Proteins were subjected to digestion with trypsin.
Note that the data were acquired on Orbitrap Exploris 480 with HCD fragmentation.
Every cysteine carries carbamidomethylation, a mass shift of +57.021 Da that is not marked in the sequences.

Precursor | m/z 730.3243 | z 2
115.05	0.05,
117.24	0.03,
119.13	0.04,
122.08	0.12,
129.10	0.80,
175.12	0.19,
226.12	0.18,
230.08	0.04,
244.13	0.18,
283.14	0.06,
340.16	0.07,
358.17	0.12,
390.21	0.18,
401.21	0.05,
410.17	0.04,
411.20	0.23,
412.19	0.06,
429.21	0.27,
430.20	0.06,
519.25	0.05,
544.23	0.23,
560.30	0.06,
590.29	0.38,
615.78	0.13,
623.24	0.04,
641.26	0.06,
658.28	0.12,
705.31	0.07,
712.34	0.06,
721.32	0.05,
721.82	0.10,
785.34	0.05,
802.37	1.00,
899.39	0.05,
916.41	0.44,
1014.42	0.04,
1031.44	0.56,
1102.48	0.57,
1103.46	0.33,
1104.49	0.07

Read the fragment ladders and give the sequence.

Neutral precursor mass: 1458.634 Da, from m/z 730.3243 at charge 2+.

y ions, from the C-terminus, starting at water plus a proton (19.018):
y1 175.12: +156.10 = R
y3 390.21: +215.09 = a gap consistent with N + T, or Q + S
y4 519.25: +129.04 = E
y5 590.29: +71.04 = A
y6 705.31: +115.02 = D
y7 802.37: +97.06 = P
y8 916.41: +114.04 = N
y9 1031.44: +115.03 = D
y10 1102.48: +71.04 = A
From the final y ion to the full peptide (MH+): 357.16 = an unassigned stretch

The b series goes from the N-terminus, and its starting value is a proton (1.007):
b 115.05: +114.04 = tentatively N, or G + G
b 230.08: +115.03 = D
b 358.17: +128.09 = K
b 429.21: +71.04 = A
b 544.23: +115.02 = D
b 658.28: +114.05 = N

Reading, N- to C-terminus: [gap 114.04]DKADNPDAE[gap 215.09]R (unresolved stretches are given as masses).

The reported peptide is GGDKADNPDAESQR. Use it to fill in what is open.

Gap 114.04 -> GG (114.043)
Gap 215.09 -> SQ (215.091)
Whole peptide: calculated 1458.634 Da, measured 1458.634.

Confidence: 0.99
Ion assignments: 175.12 (y1) | 390.21 (y3) | 519.25 (y4) | 590.29 (y5) | 705.31 (y6) | 802.37 (y7) | 916.41 (y8) | 1031.44 (y9) | 1102.48 (y10) | 615.78 (y11^2+) | 115.05 (b2) | 230.08 (b3) | 358.17 (b4) | 429.21 (b5) | 544.23 (b6) | 658.28 (b7) | 785.34 (y7-17) | 899.39 (y8-17) | 1014.42 (y9-17) | 340.16 (b4-18) | 411.20 (b5-18) | 641.26 (b7-17) | 721.32 (p-18^2+) | 721.82 (p-17^2+) | 244.13 (int(DK))